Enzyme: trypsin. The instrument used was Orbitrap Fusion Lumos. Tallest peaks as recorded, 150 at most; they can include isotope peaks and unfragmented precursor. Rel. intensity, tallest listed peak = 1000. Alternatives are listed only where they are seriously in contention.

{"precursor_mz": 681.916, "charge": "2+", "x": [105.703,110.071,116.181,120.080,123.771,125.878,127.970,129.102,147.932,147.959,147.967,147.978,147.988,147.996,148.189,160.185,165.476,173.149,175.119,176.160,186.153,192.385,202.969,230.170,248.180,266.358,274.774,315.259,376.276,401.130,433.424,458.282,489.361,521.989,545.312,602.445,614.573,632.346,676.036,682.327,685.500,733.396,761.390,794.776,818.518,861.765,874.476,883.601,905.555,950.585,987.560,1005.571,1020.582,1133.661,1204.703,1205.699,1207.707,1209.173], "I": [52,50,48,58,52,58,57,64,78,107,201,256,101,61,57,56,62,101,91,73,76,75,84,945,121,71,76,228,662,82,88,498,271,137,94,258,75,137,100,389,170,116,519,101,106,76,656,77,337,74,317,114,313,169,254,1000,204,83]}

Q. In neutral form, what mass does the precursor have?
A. 1361.817 Da, found by subtracting 1.00728 from the m/z and multiplying the difference by 2.

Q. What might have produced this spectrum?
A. (tmt)-LDSSELLK(tmt)
Est. probability: 0.99

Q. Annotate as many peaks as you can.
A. 230.170 tag ion, 376.276 y1, 874.476 b6, 761.390 b5, 458.282 b2, 905.555 y6, 987.560 b7, 1020.582 y7, 489.361 y2, 602.445 y3, 315.259 a1, 632.346 b4, 733.396 a5, 818.518 y5, 545.312 b3

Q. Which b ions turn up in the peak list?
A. b2, b3, b4, b5, b6 and b7.

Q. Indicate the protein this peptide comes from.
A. Follistatin-related protein 1 (FSTL1, A0A8C0RGH3), residues 402 to 409.

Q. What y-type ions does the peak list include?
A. y1, y2, y3, y5, y6 and y7.

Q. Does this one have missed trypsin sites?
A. The peptide contains none.